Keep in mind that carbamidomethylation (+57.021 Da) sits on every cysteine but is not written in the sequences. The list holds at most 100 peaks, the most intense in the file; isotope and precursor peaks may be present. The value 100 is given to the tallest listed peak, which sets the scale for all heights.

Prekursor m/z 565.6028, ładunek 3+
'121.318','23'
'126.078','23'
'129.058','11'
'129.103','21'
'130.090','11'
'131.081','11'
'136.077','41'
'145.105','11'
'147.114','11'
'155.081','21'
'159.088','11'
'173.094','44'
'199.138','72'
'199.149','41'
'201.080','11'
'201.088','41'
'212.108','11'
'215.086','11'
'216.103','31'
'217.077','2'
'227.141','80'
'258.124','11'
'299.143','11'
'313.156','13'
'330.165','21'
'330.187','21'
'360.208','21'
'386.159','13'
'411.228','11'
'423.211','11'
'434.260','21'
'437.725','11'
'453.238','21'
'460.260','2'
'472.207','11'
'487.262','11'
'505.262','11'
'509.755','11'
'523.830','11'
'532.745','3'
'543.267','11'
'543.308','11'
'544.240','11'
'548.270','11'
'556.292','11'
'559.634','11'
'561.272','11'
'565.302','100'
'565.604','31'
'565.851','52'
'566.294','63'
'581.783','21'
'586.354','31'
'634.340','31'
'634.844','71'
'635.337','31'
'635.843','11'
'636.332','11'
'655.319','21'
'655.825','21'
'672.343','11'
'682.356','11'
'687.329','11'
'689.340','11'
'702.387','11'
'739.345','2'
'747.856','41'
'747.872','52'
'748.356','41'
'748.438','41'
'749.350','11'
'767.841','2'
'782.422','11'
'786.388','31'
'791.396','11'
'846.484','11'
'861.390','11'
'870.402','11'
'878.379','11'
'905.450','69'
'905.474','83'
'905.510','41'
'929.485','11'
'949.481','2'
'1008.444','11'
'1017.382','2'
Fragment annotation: 487.262 is y4, 634.340 is y5, 749.350 is y6, 878.379 is y7, 581.783 is y9^2+, 655.319 is y10^2+, 747.856 is y12^2+, 791.396 is y13^2+, 201.088 is b2, 386.159 is b4, 689.340 is b6, 861.390 is y7-17, 739.345 is y12-17^2+, 173.094 is a2, 565.604 is p^3+, 655.825 is y10^2+ isotope, 748.356 is y12^2+ isotope
Call: [Delta:H(2)C(2)]-SSGQFRQEDFQSPR
Confidence: 0.70
Observed mass: 1693.787 Da

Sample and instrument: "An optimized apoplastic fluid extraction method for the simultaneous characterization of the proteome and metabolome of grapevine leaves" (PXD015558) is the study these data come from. Source species: Vitis vinifera. The sample was digested using trypsin. The instrument in this experiment was TripleTOF 6600.